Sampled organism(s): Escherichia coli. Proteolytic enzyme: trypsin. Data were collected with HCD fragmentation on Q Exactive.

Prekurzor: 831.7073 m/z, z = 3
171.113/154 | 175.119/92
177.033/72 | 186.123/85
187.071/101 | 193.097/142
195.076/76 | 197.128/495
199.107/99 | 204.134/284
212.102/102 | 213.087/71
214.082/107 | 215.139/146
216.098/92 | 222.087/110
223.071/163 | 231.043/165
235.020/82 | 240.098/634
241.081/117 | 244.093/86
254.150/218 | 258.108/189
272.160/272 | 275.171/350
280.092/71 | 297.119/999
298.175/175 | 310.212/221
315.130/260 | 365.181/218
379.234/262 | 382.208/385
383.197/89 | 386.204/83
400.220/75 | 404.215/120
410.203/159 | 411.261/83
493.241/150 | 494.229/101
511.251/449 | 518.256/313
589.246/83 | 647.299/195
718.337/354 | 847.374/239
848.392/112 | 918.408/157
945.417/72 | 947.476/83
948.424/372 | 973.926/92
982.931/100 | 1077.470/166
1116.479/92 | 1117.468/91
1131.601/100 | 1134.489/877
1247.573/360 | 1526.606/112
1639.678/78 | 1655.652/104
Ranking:
  EQGLTPVLC[+305.0682]IGETEAENEAGK: good, 90%
Modifications: glutathionylation on C9 | Formula: C101H165N27O42S2 | Precursor error: -1.8 ppm | Source protein: Triosephosphate isomerase (tpiA, P0A860) | Residues: 118-138 | Neutral mass: 2492.100 Da
Peak identities:
  171.113 int GL
  186.123 y2-H2O+
  187.071 int GE
  197.128 int PV
  199.107 int TP
  204.134 y2+
  215.139 int LT
  216.098 int EN-CO
  240.098 b2-H2O+
  241.081 b2-NH3+
  244.093 int EN
  254.150 int GLT-H2O
  258.108 b2+
  272.160 int GLT
  275.171 y3+
  297.119 b3-H2O+
  298.175 int TPV
  310.212 int PVL
  315.130 b3+
  386.204 y4-H2O+
  400.220 int QGLT
  404.215 y4+
  410.203 b4-H2O+
  411.261 int LTPV
  511.251 b5-H2O+
  518.256 y5+
  647.299 y6+
  718.337 y7+
  847.374 y8+
  948.424 y9+
  973.926 y16-H2O++
  982.931 y16++
  1077.470 y10+
  1116.479 y11-H2O+
  1117.468 y11-NH3+
  1134.489 y11+
  1247.573 y12+
  1655.652 y13+